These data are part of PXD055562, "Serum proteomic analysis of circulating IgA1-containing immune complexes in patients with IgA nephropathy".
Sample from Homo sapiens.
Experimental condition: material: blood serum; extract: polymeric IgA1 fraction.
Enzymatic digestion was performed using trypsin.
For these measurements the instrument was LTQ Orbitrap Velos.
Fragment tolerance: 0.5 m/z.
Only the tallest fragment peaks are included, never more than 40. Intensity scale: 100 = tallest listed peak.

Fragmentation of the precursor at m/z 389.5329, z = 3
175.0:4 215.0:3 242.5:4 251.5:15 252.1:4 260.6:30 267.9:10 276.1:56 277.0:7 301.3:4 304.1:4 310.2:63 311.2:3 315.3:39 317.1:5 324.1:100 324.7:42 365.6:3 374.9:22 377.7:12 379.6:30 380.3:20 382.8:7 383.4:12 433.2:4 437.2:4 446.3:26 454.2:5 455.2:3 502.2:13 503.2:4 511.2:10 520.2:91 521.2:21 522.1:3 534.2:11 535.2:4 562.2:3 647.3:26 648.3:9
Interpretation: FRETLEDTR
Reliability: 0.85
Other candidates: another sequence or form, probability 0.15
Monoisotopic mass: 1165.5728 Da | Error: +3.5 ppm | Cleavages seen: 6 of 8 | Precursor neutral mass: 1165.577 Da
Peaks accounted for: 175.0 y1, 260.6 y4++, 267.9 b4++, 276.1 y2, 304.1 b2, 315.3 b5-H2O++, 317.1 y5++, 324.1 b5++, 379.6 b6-H2O++, 433.2 b3, 446.3 b7++, 520.2 y4, 521.2 y4 M+1, 534.2 b4, 535.2 b4 M+1, 647.3 b5, 648.3 b5 M+1